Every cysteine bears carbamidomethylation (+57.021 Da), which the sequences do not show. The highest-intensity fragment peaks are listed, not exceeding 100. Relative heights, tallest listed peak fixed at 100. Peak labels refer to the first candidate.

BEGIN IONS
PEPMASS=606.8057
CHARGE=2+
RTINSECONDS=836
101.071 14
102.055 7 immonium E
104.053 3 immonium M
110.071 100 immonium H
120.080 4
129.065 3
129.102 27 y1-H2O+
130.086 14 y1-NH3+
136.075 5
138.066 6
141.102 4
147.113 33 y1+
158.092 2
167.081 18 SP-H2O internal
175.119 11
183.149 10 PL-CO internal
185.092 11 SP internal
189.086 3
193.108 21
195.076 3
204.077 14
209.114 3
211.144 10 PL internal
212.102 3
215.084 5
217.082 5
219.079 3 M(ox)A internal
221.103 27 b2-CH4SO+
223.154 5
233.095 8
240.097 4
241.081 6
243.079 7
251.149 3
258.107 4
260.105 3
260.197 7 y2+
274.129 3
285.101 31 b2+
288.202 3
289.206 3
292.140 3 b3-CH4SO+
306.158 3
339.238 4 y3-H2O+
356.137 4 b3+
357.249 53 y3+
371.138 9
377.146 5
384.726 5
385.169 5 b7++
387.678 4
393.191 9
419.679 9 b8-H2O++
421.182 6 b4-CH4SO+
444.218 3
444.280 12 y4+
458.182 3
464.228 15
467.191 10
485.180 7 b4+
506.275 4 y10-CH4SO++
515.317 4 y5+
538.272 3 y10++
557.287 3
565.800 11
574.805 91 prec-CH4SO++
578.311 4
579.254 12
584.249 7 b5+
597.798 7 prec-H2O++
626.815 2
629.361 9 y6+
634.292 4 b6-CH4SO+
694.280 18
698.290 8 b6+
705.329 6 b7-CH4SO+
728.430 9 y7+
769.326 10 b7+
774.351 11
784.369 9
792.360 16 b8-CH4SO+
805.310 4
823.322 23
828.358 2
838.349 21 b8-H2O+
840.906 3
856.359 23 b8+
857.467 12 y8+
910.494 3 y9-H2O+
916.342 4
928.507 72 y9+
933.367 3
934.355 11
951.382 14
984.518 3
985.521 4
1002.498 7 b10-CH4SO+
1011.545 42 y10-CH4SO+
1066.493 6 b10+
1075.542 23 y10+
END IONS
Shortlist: {"HM(ox)AEVNASPLK": 0.99}
PTMs: oxidation on M2
Monoisotopic mass: 1211.5969 Da
Precursor mass error: -0.0 ppm
Taxon: Homo sapiens
Observed mass: 1211.597 Da
Order not fixed by the main ion series: none

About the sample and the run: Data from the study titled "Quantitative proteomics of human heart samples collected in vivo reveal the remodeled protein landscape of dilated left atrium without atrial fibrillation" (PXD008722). The sample analysed here came from Homo sapiens. Sample details: material: right atrium biopsy; clinical group: mitral valve regurgitation; fraction: 3. The proteins had been digested by trypsin. Acquisition details: instrument Q Exactive, fragmentation HCD.